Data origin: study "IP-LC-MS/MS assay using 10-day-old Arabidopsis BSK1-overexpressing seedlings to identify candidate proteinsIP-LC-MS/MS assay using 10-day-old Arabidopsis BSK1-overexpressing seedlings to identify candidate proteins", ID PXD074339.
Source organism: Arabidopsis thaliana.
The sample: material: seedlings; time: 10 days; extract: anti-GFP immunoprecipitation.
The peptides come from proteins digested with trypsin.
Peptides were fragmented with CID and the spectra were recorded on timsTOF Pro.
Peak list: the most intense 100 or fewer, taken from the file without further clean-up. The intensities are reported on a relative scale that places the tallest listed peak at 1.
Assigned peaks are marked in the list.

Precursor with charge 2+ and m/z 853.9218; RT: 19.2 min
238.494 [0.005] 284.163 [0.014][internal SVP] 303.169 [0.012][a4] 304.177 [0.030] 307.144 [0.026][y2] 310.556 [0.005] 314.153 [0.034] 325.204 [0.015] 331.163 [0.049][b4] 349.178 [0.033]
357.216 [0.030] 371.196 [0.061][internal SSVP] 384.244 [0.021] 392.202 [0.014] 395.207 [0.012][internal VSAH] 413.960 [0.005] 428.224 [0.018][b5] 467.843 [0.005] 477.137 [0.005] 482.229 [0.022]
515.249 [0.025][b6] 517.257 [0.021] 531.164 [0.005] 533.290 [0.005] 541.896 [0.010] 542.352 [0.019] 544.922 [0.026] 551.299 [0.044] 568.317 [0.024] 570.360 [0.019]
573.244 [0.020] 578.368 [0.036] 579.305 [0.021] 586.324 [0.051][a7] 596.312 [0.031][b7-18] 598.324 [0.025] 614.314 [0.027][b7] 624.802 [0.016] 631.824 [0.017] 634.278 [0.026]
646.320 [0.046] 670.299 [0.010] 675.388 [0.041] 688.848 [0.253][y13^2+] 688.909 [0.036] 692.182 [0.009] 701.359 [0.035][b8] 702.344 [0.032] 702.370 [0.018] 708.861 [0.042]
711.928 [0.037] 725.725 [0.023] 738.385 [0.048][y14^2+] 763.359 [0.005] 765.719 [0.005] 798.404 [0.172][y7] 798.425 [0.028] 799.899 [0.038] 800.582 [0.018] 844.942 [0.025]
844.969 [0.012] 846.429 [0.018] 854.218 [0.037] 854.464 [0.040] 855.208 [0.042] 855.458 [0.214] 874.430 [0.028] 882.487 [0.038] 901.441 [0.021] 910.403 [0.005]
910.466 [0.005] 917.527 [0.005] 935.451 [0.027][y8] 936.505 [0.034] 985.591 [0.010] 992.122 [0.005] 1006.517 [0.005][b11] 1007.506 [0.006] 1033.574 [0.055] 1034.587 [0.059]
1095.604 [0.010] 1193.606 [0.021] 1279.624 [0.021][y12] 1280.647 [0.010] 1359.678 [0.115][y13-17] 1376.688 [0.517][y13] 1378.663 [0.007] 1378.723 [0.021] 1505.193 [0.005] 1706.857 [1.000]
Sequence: GSSVPSVSAHPSHIGC[+57.0215]K
ID confidence: firm
Modifications: carbamidomethylation on C16
Molecular formula: C71H115N23O24S
Calculated mass: 1705.8206 Da
Organism: Arabidopsis thaliana
Order not fixed by the main ion series: G1-S3, S12-G15, C16-K17